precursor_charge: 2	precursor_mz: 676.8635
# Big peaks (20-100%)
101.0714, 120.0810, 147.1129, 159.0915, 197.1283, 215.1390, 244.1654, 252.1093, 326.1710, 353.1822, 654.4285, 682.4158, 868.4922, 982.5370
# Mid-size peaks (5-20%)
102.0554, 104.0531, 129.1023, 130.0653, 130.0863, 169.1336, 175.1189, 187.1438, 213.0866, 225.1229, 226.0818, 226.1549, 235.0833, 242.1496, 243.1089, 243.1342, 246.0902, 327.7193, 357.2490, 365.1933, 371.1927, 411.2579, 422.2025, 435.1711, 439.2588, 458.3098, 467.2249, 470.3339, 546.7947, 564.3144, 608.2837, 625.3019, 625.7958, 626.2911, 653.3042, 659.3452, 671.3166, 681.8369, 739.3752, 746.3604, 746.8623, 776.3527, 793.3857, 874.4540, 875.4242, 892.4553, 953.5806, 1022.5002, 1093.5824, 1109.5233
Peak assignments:
y1 +K 147.1129
y2 +P 244.1654
y3 +L 357.2490
y4 +L 470.3339
y6 +PD 682.4158
y7 +W 868.4922
y8 +N 982.5370
b2 +EL 243.1342
b3 +Q 371.1927
b5 +NW 671.3166
y1-H2O 129.1023
y1-NH3 130.0863
y2-H2O 226.1549
y9-H2O++ 546.7947
b2-H2O 225.1229
b3-H2O 353.1822
b4-H2O 467.2249
b5-H2O 653.3042
a1 102.0554
a2 215.1390
int PD 213.0866
int LQ 242.1496
int QN 243.1089
int PDL 326.1710
int PDLL 439.2588
immonium Q 101.0714
immonium W 159.0915
Putative peptide: ELQNWPDLLPK
Match confidence: near certain
Mods: none | Formula: C63H97N15O18 | Precursor error: -0.9 ppm | Explained intensity: 57% | Protein match: Transportin-1 (TNPO1, Q92973) | Residues the ladder does not order: E1-L2, P6-D7

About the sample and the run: The sample derives from Homo sapiens. Sample conditions: run type: fraction series; strain: Hep3B; material: cells; health: hepatocellular carcinoma; method: Q Exactive, data-dependent LC-MS/MS; fraction: fraction 10. Fragmentation was done with HCD.